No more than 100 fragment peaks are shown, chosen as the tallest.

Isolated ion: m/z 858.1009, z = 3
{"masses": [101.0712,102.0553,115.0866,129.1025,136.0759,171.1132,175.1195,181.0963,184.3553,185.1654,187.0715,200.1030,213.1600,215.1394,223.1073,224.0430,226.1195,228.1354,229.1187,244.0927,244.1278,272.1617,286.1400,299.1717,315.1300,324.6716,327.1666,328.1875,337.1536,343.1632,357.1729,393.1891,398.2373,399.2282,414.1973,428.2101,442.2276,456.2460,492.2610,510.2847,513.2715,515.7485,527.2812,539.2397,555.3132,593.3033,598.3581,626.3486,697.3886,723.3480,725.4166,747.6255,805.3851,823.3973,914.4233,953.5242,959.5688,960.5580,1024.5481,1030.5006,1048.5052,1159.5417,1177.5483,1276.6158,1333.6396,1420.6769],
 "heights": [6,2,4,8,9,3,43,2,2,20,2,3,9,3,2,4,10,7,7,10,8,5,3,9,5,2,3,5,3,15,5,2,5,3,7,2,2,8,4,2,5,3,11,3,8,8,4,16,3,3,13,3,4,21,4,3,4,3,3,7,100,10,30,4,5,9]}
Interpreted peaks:
175.1195  y1
393.1891  y2
492.2610  y3
593.3033  y4
823.3973  y6
1048.5052  y8
1177.5483  y9
1276.6158  y10
1333.6396  y11
1420.6769  y12
213.1600  b2
328.1875  b3
456.2460  b5
555.3132  b6
626.3486  b7
725.4166  b8
953.5242  b10
805.3851  y6-H2O
1030.5006  y8-H2O
515.7485  y8-H2O++
1159.5417  y9-H2O
185.1654  a2
598.3581  a7
171.1132  internal AV
187.0715  internal DA
200.1030  internal AQ
226.1195  internal PQ
228.1354  internal GAV
229.1187  internal LD
244.0927  internal DGA
244.1278  internal SGV
286.1400  internal LDG
299.1717  internal GAVA
315.1300  internal DAQ
327.1666  internal PQT
343.1632  internal DGAV
101.0712  imm(Q)
102.0553  imm(E)
Peptide call: VLDGAVAVLDAQSGVEPQTETVW(diox)R - strong, 90%
Mods: dioxidation on W23
Formula: C111H178N30O40
Calculated mass: 2571.2817 Da
Precursor mass error: -0.3 ppm
Cleavages seen: 17 of 23
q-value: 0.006
From protein: Elongation factor G (fusA, P80868)
Order not fixed by the main ion series: V1-L2, G4-A5, L9-D10, A11-Q12, P17-Q18, T19-E20

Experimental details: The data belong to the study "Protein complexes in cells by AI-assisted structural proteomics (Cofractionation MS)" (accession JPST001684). The sample was taken from Bacillus subtilis subsp. subtilis str. 168. Sample conditions: strain: 168. Digestion protease: trypsin. These spectra were measured on Q Exactive.